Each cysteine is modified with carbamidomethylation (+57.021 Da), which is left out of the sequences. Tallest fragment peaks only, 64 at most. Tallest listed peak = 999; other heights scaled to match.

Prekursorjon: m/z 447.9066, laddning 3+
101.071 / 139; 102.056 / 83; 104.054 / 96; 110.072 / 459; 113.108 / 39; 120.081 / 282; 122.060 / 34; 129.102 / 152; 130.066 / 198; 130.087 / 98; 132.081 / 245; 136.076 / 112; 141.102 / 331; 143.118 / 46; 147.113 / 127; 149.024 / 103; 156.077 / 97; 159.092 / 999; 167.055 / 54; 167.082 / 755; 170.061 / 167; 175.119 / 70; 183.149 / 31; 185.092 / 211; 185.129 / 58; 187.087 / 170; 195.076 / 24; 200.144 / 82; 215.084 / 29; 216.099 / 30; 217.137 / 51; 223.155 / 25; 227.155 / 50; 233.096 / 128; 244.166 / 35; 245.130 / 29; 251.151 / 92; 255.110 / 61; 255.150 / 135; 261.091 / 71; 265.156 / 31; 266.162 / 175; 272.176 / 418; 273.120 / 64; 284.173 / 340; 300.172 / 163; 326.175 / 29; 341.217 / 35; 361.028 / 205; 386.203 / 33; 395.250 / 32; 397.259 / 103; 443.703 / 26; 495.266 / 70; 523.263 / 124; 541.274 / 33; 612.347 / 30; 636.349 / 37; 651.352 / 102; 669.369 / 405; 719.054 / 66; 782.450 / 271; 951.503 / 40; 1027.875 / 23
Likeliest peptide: EMLWLGSQLHK (firm)
Elemental formula: C61H96N16O16S
Theoretical neutral mass: 1340.6911 Da
Mass error: +5.1 ppm
Matched intensity: 44%
Backbone bonds with an ion: 7 of 10
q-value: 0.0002
Order not fixed by the main ion series: E1-M2, L3-W4, S7-Q8
What each peak is:
147.113	y1+
284.173	y2+
397.259	y3+
612.347	y5+
669.369	y6+
782.450	y7+
261.091	b2+
129.102	y1-H2O+
130.087	y1-NH3+
266.162	y2-H2O+
951.503	y8-NH3+
102.056	a1+
233.096	a2+
255.110	GSQ-H2O internal
273.120	GSQ internal
386.203	LGSQ internal
101.071	imm Q
104.054	imm M
110.072	imm H
159.092	imm W

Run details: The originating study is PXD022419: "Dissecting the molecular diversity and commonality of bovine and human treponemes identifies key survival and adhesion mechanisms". Recorded for this sample: material: cell pellet. Protease used: trypsin. Instrument | Q Exactive.